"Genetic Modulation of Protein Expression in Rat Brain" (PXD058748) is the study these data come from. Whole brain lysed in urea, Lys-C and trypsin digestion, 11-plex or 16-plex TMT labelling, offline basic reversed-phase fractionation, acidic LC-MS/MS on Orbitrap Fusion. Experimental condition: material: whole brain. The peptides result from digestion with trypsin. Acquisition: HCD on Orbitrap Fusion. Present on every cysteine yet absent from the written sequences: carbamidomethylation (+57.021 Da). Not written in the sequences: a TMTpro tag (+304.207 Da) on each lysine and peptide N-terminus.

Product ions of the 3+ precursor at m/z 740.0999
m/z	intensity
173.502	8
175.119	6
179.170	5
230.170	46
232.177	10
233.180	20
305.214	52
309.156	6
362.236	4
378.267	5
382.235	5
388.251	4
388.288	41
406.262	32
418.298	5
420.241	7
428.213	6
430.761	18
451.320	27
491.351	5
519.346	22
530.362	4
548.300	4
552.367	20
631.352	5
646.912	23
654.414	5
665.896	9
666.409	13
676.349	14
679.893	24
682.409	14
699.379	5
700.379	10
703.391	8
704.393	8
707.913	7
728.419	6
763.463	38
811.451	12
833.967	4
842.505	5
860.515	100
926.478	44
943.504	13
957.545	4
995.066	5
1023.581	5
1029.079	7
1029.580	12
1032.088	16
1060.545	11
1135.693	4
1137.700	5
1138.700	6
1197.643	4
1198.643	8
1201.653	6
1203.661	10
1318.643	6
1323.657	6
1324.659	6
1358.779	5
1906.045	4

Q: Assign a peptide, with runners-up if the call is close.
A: TLYEDKPPNTK
Confidence: confident

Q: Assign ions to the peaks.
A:
mz,ion
305.214,tag ion
309.156,internal-PPN
378.267,a1
382.235,y4^2
406.262,b1
430.761,y5^2
451.320,y1
491.351,a2
519.346,b2
530.362,internal-KP
552.367,y2
646.912,y6^2
654.414,a3
666.409,y3
679.893,b6^2
682.409,b3
728.419,b7^2
763.463,y4
811.451,b4
833.967,b9^2
842.505,y5-18
860.515,y5
926.478,b5
1358.779,b6

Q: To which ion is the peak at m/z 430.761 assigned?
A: The peak at m/z 430.761 belongs to y5^2, i.e. the last 5 residues (PPNTK), charge 2+.